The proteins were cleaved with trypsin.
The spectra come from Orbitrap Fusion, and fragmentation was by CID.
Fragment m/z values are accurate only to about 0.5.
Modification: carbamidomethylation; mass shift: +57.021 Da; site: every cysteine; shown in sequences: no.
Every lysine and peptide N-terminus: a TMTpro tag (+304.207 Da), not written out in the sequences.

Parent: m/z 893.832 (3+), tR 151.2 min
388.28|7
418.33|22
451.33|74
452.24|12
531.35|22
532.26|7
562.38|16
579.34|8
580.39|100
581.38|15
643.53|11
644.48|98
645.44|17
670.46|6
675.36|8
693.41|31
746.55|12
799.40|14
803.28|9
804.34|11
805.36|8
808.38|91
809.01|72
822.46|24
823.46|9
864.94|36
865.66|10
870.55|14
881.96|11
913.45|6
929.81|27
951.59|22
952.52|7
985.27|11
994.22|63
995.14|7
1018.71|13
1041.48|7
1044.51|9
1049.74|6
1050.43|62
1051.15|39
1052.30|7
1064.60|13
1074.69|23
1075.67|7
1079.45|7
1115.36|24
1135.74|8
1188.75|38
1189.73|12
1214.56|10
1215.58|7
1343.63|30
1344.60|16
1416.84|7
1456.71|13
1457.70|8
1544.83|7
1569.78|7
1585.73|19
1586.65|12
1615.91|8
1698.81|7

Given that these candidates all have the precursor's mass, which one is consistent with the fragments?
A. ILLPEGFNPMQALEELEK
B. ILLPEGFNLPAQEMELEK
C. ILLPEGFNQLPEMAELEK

A, i.e. ILLPEGFNPMQALEELEK. Ion matches (b and y): 19 for A, 13 for B and 13 for C.

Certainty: very high
Explained peaks: 451.33: y1; 580.39: y2; 693.41: y3; 822.46: y4; 951.59: y5; 1064.60: y6; 1135.74: y7; 746.55: y10(2+); 803.28: y11(2+); 1018.71: y15(2+); 418.33: b1; 531.35: b2; 644.48: b3; 870.55: b5; 1074.69: b7; 1188.75: b8; 643.53: b9(2+); 1416.84: b10; 1544.83: b11; 1615.91: b12; 808.38: b12(2+); 864.94: b13(2+); 929.81: b14(2+); 994.22: b15(2+); 1050.43: b16(2+); 1115.36: b17(2+); 562.38: y2-H2O; 675.36: y3-H2O; 799.40: b12-H2O(2+); 985.27: b15-H2O(2+); 452.24: y1 iso1; 532.26: b2 iso1; 581.38: y2 iso1; 645.44: b3 iso1; 823.46: y4 iso1; 952.52: y5 iso1; 1075.67: b7 iso1; 1189.73: b8 iso1